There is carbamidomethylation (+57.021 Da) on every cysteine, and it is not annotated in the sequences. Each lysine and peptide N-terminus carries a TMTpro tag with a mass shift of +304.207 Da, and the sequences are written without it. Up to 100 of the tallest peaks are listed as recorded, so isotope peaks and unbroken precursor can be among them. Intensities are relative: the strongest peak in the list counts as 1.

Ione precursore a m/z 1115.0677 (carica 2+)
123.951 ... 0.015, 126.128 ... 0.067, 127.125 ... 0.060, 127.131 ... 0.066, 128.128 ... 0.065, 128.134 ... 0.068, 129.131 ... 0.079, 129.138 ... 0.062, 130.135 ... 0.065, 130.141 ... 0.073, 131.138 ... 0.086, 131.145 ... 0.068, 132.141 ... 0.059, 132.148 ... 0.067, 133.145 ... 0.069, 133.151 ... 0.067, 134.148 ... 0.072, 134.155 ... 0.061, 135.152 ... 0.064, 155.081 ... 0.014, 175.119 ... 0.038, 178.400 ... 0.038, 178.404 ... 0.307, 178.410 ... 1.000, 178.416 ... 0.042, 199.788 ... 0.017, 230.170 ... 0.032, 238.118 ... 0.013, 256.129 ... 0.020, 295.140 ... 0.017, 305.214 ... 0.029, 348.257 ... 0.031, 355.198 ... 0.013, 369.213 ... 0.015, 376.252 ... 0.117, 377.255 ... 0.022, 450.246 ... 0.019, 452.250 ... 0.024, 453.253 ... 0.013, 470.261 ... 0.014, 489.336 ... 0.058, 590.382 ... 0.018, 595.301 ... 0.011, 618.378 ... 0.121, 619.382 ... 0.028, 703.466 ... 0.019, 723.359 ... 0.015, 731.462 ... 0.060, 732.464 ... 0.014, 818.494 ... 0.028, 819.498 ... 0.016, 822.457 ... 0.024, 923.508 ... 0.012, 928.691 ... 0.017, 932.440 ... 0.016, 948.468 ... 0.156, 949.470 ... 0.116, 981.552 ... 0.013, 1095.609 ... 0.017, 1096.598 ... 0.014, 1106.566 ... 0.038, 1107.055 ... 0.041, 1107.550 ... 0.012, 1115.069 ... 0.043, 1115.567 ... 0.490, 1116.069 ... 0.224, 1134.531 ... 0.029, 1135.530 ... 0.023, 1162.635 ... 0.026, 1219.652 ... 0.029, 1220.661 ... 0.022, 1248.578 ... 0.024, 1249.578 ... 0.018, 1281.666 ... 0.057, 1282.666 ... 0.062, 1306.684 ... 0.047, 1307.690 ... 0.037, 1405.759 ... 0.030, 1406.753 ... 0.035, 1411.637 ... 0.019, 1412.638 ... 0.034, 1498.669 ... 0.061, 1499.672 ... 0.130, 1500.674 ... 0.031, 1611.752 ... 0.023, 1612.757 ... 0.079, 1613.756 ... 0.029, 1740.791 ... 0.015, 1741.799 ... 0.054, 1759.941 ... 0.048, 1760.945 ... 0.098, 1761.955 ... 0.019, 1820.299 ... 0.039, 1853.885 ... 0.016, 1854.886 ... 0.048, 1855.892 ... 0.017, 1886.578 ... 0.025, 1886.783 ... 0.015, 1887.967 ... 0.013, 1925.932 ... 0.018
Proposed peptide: ALEISYNGEPQSWFQR [0.99]
Theoretical neutral mass: 2228.1187 Da; Precursor error: +1.0 ppm; Matched intensity: 43%; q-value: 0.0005; Source protein: DNA (cytosine-5)-methyltransferase 1 (DNMT1, P26358); Residues: 1383-1398; Specificity: one end was not made by the enzyme; Stretches of unproven order: G8-E9, P10-Q11, S12-W13, F14-Q15
Explained peaks: reporter 126.128 | reporter 127.125 | reporter 127.131 | reporter 128.128 | reporter 128.134 | reporter 129.131 | reporter 129.138 | reporter 130.135 | reporter 130.141 | reporter 131.138 | reporter 131.145 | reporter 132.141 | reporter 132.148 | reporter 133.145 | reporter 133.151 | reporter 134.148 | reporter 134.155 | reporter 135.152 | y1 175.119 | intact tag 305.214 | a1 348.257 | b1 376.252 | b1 isotope 377.255 | y3 450.246 | b2 489.336 | a3 590.382 | b3 618.378 | b3 isotope 619.382 | a4 703.466 | y5 723.359 | b4 731.462 | b4 isotope 732.464 | b5 818.494 | b5 isotope 819.498 | y7 948.468 | y7 isotope 949.470 | b6 981.552 | b7 1095.609 | precursor^2+ 1115.069 | y9 1134.531 | y9 isotope 1135.530 | y10 1248.578 | y10 isotope 1249.578 | b9 1281.666 | b9 isotope 1282.666 | y11 1411.637 | y12 1498.669 | y13 1611.752 | y14 1740.791 | y15 1853.885

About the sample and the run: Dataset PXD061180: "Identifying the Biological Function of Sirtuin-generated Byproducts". Sample source (organism): Homo sapiens. Sample details: strain: HCT116; material: cell lysate; extract: soluble fraction after 48-58 °C heat gradient; multiplexed treatments: water control, O-acetyl-ADP-ribose, ADP-ribose, nicotinamide, NAD, AMP (1 mM each). Enzymatic digestion was performed using trypsin. The peptide ions were fragmented by HCD; the mass spectrometer was Orbitrap Fusion Lumos.